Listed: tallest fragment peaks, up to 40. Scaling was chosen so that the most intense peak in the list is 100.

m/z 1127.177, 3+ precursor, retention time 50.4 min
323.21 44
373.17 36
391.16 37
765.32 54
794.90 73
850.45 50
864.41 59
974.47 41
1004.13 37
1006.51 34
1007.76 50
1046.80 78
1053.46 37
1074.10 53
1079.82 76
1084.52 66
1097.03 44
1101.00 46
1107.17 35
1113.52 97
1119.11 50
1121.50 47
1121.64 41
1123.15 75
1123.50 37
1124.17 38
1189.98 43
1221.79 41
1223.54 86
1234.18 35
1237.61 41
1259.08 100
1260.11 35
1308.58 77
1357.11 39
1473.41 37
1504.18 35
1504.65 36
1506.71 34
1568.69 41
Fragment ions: no ion series assigned
Call: no reliable match
Observed mass: 3378.509 Da

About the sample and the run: Origin (species): Ovis aries. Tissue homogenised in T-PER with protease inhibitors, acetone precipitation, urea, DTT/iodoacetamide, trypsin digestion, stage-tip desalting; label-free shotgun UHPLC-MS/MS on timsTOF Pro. The peptides result from digestion with trypsin. The experiment used timsTOF Pro as its mass spectrometer.